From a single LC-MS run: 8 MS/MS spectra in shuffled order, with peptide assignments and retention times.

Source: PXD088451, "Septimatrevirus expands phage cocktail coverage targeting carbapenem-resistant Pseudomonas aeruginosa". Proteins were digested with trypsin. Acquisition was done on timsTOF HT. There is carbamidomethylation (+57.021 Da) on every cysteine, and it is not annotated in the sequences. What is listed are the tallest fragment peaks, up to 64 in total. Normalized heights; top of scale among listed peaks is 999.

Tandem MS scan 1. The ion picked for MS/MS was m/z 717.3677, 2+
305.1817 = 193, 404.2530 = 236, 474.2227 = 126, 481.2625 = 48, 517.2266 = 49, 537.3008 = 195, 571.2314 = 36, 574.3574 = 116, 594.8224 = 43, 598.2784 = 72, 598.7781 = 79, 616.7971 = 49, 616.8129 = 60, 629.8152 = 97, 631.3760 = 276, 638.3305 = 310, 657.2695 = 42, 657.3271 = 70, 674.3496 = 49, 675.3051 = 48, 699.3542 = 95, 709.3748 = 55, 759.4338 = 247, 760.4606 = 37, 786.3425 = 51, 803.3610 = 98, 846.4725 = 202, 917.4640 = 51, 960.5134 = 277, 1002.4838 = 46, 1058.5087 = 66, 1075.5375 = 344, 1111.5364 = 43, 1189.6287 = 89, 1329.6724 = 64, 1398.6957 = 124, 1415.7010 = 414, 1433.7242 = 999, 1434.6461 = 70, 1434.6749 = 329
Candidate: SASLDNSQGGIVSAK (prob. 0.99)
Fragment annotation: 305.1817 (y3+); 404.2530 (y4+); 574.3574 (y6+); 631.3760 (y7+); 759.4338 (y8+); 846.4725 (y9+); 960.5134 (y10+); 1075.5375 (y11+); 594.8224 (y12++); 638.3305 (y13++); 474.2227 (b5+); 675.3051 (b7+); 803.3610 (b8+); 1058.5087 (y11-NH3+); 629.8152 (y13-NH3++); 1329.6724 (y14-NH3+); 571.2314 (b6-NH3+); 1111.5364 (b12-H2O+); 1433.7242 (precursor+)
Elution time: 40.1 minutes

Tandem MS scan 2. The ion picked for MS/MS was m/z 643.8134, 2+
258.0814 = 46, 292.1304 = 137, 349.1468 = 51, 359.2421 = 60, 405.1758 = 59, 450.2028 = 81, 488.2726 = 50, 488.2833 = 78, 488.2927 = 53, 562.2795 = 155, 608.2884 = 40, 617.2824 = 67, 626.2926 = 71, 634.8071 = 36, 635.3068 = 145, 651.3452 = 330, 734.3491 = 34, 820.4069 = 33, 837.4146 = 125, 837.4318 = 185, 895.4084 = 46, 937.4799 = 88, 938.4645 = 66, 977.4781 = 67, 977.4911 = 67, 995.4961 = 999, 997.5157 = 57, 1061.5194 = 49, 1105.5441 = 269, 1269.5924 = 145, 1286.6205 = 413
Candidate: YQGTWYELAR (prob. 0.99)
Fragment annotation: 359.2421 (y3+); 488.2833 (y4+); 651.3452 (y5+); 837.4318 (y6+); 938.4645 (y7+); 995.4961 (y8+); 562.2795 (y9++); 292.1304 (b2+); 349.1468 (b3+); 450.2028 (b4+); 820.4069 (y6-NH3+); 977.4781 (y8-H2O+); 1105.5441 (y9-H2O+); 634.8071 (precursor-H2O++); 635.3068 (precursor-NH3++); 1286.6205 (precursor+)
Elution time: 61.6 minutes

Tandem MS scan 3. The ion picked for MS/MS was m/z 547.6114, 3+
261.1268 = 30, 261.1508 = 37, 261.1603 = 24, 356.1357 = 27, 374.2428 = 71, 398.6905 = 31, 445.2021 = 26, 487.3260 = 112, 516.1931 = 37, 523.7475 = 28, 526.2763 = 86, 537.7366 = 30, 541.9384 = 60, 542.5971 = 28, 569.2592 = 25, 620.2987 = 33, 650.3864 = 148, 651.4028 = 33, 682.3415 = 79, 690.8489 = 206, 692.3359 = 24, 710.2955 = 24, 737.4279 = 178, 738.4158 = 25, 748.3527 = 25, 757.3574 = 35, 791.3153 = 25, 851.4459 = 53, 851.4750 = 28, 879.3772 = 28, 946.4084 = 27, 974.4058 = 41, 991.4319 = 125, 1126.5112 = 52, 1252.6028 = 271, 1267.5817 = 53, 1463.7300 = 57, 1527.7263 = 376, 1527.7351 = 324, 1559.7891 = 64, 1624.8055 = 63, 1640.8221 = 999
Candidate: LM[+15.9949]KPGSCNSYILNK (prob. 0.99)
Fragment annotation: 261.1603 (y2+); 374.2428 (y3+); 487.3260 (y4+); 650.3864 (y5+); 737.4279 (y6+); 851.4750 (y7+); 1252.6028 (y11+); 1527.7263 (y13+); 261.1268 (b2+); 991.4319 (b9+); 1267.5817 (b11+); 690.8489 (b12++); 682.3415 (y12-NH3++); 1463.7300 (y13-CH4SO+); 526.2763 (b5-NH3+); 974.4058 (b9-NH3+); 541.9384 (precursor-NH3+++); 1640.8221 (precursor+)
Elution time: 41.8 minutes

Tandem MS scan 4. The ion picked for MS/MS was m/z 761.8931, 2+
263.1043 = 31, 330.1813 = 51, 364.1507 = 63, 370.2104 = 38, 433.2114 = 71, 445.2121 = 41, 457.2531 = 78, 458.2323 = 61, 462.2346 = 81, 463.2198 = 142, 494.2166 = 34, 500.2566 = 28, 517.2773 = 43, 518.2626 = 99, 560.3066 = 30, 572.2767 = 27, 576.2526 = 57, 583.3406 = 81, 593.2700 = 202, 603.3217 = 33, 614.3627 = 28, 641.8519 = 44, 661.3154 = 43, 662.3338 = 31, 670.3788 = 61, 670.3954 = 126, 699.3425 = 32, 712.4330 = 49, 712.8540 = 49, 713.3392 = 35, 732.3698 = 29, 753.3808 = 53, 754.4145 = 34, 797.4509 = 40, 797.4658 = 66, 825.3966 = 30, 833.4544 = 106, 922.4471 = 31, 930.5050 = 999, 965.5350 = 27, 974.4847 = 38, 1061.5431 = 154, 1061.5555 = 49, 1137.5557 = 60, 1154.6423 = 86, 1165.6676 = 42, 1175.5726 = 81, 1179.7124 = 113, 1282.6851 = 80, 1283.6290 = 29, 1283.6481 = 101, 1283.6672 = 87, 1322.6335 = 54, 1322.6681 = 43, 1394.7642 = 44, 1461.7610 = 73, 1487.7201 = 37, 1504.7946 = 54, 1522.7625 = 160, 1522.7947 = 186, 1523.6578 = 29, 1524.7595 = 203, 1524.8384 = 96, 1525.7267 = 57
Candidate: VTFNMPYGPEVIR (prob. 0.99)
Fragment annotation: 670.3954 (y6+); 833.4544 (y7+); 930.5050 (y8+); 1061.5431 (y9+); 1175.5726 (y10+); 1322.6681 (y11+); 462.2346 (b4+); 593.2700 (b5+); 330.1813 (b3-H2O+); 445.2121 (b4-NH3+); 576.2526 (b5-NH3+); 753.3808 (precursor-NH3++); 1522.7625 (precursor+)
Elution time: 76.5 minutes

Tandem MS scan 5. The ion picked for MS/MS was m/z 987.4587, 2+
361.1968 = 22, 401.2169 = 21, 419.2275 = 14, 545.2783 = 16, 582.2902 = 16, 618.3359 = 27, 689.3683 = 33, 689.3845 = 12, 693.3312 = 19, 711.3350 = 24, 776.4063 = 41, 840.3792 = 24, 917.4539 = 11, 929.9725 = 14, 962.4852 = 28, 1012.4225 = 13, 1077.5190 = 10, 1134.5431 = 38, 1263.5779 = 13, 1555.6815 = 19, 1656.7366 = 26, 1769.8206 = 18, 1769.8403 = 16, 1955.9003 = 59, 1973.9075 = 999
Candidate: FGLTYEEGDWSAGSLWR (prob. 0.99)
Fragment annotation: 361.1968 (y2+); 618.3359 (y5+); 689.3683 (y6+); 776.4063 (y7+); 962.4852 (y8+); 1077.5190 (y9+); 1134.5431 (y10+); 1263.5779 (y11+); 1555.6815 (y13+); 1656.7366 (y14+); 1769.8206 (y15+); 419.2275 (b4+); 582.2902 (b5+); 711.3350 (b6+); 840.3792 (b7+); 1012.4225 (b9+); 401.2169 (b4-H2O+); 693.3312 (b6-H2O+); 1973.9075 (precursor+)
Elution time: 86.1 minutes

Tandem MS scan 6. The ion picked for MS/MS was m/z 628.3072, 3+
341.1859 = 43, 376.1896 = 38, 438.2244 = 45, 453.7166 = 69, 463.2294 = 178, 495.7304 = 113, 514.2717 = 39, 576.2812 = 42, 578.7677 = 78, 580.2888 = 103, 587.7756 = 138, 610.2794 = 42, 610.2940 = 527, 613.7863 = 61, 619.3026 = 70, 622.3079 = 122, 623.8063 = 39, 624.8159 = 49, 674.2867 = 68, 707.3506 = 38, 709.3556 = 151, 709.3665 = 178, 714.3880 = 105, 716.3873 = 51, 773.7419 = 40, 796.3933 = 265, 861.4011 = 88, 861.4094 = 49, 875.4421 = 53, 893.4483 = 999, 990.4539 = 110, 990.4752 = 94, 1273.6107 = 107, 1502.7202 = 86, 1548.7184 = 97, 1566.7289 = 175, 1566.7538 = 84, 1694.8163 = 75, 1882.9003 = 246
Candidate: TSKPGVSGM[+15.9949]EPSVFSSNR (prob. 0.99)
Fragment annotation: 376.1896 (y3+); 463.2294 (y4+); 610.2940 (y5+); 709.3665 (y6+); 796.3933 (y7+); 893.4483 (y8+); 613.7863 (y11++); 1566.7289 (y15+); 1694.8163 (y16+); 714.3880 (b8+); 861.4094 (b9+); 990.4539 (b10+); 495.7304 (b10++); 587.7756 (b12++); 1273.6107 (b13+); 875.4421 (y8-H2O+); 438.2244 (y8-H2O++); 1502.7202 (y15-CH4SO+); 1548.7184 (y15-H2O+); 578.7677 (b12-H2O++); 622.3079 (precursor-H2O+++); 1882.9003 (precursor+)
Elution time: 48.6 minutes

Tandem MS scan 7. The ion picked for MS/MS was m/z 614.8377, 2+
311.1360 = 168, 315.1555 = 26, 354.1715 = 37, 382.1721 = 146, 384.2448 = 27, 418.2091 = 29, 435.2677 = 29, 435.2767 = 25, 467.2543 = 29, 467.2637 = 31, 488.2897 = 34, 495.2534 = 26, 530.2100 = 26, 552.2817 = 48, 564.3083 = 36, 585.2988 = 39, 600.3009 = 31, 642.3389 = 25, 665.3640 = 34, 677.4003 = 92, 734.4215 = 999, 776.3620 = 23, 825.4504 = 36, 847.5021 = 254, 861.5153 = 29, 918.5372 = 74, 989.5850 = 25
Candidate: [-17.0265]-QQAAIGLEIFR (prob. 0.99)
Fragment annotation: 435.2677 (y3+); 564.3083 (y4+); 677.4003 (y5+); 734.4215 (y6+); 847.5021 (y7+); 918.5372 (y8+); 989.5850 (y9+); 311.1360 (b3+); 382.1721 (b4+); 495.2534 (b5+); 552.2817 (b6+); 665.3640 (b7+); 467.2637 (a5+)
Elution time: 86.3 minutes

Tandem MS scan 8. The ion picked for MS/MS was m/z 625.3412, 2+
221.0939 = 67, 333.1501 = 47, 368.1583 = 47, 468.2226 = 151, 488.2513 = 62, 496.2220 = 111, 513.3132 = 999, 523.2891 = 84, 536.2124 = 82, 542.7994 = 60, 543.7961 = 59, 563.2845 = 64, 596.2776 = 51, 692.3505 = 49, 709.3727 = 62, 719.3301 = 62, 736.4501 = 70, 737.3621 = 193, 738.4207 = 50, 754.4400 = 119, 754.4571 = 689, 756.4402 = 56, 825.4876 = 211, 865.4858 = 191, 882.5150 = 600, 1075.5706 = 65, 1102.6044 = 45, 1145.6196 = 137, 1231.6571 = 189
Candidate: FGYGAQLPAAVR (prob. 0.99)
Fragment annotation: 513.3132 (y5+); 754.4571 (y7+); 825.4876 (y8+); 882.5150 (y9+); 523.2891 (y10++); 1102.6044 (y11+); 368.1583 (b3+); 496.2220 (b5+); 737.3621 (b7+); 1075.5706 (b11+); 865.4858 (y9-NH3+); 468.2226 (a5+); 221.0939 (int GY)
Elution time: 60.3 minutes